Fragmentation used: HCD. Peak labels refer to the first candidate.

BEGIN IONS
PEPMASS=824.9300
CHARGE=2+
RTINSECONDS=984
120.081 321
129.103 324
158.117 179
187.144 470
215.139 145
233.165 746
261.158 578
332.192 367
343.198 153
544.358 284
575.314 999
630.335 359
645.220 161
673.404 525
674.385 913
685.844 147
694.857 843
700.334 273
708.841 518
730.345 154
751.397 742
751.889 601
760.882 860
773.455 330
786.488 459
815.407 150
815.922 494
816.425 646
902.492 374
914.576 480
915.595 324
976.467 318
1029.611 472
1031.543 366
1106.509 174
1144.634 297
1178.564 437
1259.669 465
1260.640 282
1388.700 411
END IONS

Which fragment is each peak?
120.081 [immonium F]; 129.103 [y1-H2O]; 233.165 [a2]; 261.158 [b2]; 544.358 [y4]; 630.335 [y10++]; 673.404 [y5]; 685.844 [y11-H2O++]; 694.857 [y11++]; 751.397 [y12++]; 751.889 [b12++]; 786.488 [y6]; 815.922 [precursor-H2O++]; 816.425 [precursor-NH3++]; 914.576 [y7]; 976.467 [b8]; 1029.611 [y8]; 1144.634 [y9]; 1259.669 [y10]; 1388.700 [y11]

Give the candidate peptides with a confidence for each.
- FLEDDDKLEQIRK [99%]

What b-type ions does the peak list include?
b2, b8 and b12.

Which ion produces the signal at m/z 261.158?
m/z 261.158 is labelled b2, which refers to the first 2 residues (FL), charge 1+.

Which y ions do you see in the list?
y4, y5, y6, y7, y8, y9, y10, y11 and y12.